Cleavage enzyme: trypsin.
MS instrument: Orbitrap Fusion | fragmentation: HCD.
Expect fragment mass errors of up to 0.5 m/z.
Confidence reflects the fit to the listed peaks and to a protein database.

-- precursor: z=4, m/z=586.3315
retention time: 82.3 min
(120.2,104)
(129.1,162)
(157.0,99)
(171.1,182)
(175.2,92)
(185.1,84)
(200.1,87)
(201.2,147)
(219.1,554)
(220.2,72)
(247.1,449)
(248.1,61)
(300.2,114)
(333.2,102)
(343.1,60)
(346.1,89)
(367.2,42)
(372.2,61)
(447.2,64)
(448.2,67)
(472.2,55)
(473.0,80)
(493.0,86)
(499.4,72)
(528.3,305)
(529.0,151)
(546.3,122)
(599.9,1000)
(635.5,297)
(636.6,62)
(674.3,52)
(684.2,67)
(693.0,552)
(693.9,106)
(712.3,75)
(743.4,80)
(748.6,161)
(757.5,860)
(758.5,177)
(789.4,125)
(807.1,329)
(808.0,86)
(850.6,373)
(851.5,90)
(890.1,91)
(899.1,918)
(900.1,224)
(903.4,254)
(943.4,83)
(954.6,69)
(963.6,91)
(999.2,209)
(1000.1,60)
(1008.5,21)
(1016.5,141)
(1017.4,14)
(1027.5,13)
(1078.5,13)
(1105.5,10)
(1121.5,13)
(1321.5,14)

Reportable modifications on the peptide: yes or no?
No, none to report.

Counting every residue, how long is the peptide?
Length: 21 residues.

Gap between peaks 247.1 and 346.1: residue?
The spacing comes out at 99.0. That corresponds to valine (V), residue mass 99.1.

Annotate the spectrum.
120.2 imm. F | 157.0 y1-H2O | 175.2 y1 | 219.1 a2 | 247.1 b2 | 346.1 b3 | 493.0 y8++ | 546.3 b5 | 599.9 y16+++ | 635.5 y11++ or b12-H2O++ | 693.0 y12++ | 712.3 b7-H2O | 748.6 y20+++ or y13-H2O++ | 757.5 y13++ | 807.1 y14++ | 850.6 y15++ | 890.1 y16-H2O++ | 899.1 y16++ | 954.6 y17-H2O++ | 963.6 y17++ | 999.2 y18++

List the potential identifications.
VFVAEPSVEDTIAILRGLKER
Reliability: firm, 99%

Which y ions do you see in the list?
y1, y8, y12, y13, y14, y15, y16, y17 and y18.

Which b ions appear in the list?
b2, b3 and b5.

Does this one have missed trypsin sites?
The count is 2, after R16 and K19.

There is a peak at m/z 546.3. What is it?
m/z 546.3 is b5: the first 5 residues (VFVAE), charge 1+.